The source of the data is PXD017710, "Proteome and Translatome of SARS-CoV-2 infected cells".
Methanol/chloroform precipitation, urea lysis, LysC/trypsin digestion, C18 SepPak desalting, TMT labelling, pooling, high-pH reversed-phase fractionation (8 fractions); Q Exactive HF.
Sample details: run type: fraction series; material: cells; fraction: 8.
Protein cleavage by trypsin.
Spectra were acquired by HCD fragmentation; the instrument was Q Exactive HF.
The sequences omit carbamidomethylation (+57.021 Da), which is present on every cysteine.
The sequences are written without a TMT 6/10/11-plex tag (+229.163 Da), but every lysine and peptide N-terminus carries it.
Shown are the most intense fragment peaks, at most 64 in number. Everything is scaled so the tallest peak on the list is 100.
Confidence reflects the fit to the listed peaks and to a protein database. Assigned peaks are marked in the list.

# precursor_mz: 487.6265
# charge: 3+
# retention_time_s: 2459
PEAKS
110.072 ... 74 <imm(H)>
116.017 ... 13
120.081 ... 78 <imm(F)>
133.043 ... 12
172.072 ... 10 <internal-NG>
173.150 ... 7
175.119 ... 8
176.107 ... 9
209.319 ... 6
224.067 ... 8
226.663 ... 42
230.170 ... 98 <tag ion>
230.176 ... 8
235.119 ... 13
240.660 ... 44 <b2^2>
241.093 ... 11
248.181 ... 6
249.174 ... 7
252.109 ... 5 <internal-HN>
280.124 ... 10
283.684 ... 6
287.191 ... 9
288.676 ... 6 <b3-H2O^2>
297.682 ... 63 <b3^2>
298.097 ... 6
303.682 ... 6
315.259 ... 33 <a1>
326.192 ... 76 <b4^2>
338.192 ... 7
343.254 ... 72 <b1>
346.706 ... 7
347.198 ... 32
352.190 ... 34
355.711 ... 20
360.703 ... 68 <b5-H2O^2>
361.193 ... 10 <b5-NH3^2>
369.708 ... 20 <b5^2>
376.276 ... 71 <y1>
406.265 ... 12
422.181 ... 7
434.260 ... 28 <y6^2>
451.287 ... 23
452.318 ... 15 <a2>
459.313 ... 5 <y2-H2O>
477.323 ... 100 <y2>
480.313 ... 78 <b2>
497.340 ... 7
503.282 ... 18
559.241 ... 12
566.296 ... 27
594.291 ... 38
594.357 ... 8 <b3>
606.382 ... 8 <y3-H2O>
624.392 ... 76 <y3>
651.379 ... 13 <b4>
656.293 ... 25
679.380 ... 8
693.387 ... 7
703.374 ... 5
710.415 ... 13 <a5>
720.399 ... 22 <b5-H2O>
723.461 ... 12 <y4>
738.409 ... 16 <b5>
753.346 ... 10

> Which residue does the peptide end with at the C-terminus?
Residue: lysine (K).

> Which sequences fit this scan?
{"IHNGSVFTK": "near certain, 99%"}
Probable second peptide in the scan: GFCLPPHCSR (3+, m/z 487.24): y1 175.119, y3 422.181, y4 559.241, b3 594.291, y5 656.293, y6 753.346